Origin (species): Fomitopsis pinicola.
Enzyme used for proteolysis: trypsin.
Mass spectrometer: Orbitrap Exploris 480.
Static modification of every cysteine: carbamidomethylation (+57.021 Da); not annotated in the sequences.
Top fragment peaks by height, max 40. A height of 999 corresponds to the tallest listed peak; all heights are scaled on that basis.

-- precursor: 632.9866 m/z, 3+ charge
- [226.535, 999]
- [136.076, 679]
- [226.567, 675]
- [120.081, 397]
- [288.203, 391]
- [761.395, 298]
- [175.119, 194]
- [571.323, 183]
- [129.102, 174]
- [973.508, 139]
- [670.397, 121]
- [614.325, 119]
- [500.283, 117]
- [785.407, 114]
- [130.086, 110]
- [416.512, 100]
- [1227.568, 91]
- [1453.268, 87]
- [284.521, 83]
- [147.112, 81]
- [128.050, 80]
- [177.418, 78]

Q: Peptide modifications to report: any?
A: Nope.

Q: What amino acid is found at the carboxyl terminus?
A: Arginine [R].

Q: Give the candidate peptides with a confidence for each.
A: AGRTDLFYSTDVAPDIR 99%

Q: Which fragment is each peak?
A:
136.08,imm. Y
120.08,imm. F
288.20,y2+
761.40,b7+
175.12,y1+
571.32,y5+
973.51,y9+
670.40,y6+
614.33,b6+
500.28,y4+
785.41,y7+
1227.57,b11+

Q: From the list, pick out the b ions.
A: b6, b7 and b11.